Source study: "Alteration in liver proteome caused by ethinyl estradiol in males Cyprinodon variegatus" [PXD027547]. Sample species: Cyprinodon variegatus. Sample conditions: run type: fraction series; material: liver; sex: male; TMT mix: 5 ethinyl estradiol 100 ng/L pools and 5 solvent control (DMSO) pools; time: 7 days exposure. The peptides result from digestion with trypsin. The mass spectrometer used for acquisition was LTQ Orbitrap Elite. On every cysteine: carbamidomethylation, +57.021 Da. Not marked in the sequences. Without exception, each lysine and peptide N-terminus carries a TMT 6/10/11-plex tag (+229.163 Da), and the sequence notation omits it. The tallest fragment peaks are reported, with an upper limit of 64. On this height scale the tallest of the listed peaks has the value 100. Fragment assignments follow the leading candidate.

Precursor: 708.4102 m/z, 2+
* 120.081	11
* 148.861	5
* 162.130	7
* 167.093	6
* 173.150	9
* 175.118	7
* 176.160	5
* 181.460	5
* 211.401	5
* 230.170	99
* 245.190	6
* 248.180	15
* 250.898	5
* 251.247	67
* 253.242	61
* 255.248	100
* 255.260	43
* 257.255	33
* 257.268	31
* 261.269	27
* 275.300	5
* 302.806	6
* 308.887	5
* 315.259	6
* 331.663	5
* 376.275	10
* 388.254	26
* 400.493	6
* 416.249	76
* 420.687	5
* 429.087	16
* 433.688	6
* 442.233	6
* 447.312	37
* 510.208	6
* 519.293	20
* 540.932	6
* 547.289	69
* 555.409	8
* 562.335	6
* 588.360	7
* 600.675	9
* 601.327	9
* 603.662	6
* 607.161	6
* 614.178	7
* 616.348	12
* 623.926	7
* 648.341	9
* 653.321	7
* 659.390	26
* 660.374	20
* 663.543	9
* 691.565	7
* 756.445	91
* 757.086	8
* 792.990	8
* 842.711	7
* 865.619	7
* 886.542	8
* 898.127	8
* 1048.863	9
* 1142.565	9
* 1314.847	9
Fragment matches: 230.170 = tag ion; 376.275 = y1; 388.254 = a1; 416.249 = b1; 447.312 = y2; 519.293 = a2; 547.289 = b2; 562.335 = y3; 659.390 = y4; 660.374 = b3; 756.445 = y5
First choice: WMIPPDAK [almost certain]
Modifications: only the fixed ones; Elemental formula: C61[13C]8H108N12[15N]2O15S; Calculated monoisotopic mass: 1414.8048 Da; Precursor mass error: +0.7 ppm; Matched intensity: 41%; Neutral mass: 1414.806 Da; Order not fixed by the main ion series: none